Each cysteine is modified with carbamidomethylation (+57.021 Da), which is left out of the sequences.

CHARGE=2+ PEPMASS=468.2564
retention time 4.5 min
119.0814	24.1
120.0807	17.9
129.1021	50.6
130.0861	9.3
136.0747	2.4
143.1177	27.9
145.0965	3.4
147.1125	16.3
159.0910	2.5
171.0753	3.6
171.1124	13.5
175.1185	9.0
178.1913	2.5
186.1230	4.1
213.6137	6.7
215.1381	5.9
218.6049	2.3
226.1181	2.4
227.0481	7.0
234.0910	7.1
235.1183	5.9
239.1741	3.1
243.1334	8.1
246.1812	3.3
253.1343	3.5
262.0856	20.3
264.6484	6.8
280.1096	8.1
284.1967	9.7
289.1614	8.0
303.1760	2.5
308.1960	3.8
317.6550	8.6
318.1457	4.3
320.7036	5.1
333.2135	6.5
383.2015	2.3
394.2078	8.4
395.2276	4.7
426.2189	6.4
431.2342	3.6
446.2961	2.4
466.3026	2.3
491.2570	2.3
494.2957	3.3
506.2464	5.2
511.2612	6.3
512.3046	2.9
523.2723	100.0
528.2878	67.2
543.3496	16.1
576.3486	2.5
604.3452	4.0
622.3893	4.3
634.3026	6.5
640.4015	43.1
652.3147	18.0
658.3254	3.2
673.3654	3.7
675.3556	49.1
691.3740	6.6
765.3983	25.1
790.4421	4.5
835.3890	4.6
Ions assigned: {"175.1185": "y1", "289.1614": "y3", "426.2189": "y4", "213.6137": "y4++", "523.2723": "y5", "652.3147": "y6", "765.3983": "y7", "383.2015": "y7++", "171.1124": "b2", "284.1967": "b3", "506.2464": "y5-NH3", "634.3026": "y6-H2O", "317.6550": "y6-H2O++", "318.1457": "y6-NH3++", "431.2342": "y8-NH3++", "395.2276": "b4-H2O", "143.1177": "a2"}
Best match: GILEPHGGR 99%
Modifications: none
Molecular formula: C40H66N14O12
Monoisotopic mass: 934.4985 Da
Intensity explained: 35%
Cleavages seen: 6 of 8
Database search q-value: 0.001
Order not shown by the fragments: G1-I2

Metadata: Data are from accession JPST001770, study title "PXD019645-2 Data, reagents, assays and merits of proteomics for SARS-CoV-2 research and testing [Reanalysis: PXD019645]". The study provides deep-scale proteomes of cell lines used in SARS-CoV-2 research (Calu-3, Caco-2, ACE2-transfected A549 and Vero E6) and follows proteome changes in Vero E6 cells on viral infection. It also builds spectral libraries for DIA and PRM assays of SARS-CoV-2 proteins. Proteins were proteolysed with trypsin. The spectra were recorded on Orbitrap Fusion Lumos.